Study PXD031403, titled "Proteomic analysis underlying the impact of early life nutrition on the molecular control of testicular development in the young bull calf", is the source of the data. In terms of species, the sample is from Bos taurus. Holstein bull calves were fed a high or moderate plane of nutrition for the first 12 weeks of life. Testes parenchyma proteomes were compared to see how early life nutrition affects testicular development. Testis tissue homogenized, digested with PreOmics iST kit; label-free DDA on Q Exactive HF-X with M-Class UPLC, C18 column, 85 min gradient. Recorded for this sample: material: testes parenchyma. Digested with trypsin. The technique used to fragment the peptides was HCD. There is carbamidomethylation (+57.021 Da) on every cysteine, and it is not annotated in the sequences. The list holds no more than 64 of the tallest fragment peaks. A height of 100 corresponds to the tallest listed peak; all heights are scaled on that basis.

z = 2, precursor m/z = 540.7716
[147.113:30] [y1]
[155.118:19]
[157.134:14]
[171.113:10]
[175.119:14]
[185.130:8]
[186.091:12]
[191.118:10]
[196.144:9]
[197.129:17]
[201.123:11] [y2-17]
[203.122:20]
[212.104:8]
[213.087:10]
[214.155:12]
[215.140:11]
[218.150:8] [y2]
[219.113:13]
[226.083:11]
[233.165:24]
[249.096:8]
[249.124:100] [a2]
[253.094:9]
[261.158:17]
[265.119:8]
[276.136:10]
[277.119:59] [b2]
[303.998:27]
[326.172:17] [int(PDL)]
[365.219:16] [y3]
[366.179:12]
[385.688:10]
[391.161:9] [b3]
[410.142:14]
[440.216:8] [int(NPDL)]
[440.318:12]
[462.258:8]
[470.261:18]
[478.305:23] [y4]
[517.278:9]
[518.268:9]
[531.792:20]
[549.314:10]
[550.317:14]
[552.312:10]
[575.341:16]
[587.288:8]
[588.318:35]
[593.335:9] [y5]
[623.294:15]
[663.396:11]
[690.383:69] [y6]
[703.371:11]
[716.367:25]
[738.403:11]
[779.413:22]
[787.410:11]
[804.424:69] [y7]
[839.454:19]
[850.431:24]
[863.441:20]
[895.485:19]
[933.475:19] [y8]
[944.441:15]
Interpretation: FENPDLFAK (very strong, 99%)
Elemental formula: C51H73N11O15
Theoretical neutral mass: 1079.5288 Da
Cleavages seen: 8 of 8
Protein's organism: Bos taurus
Precursor neutral mass: 1079.529 Da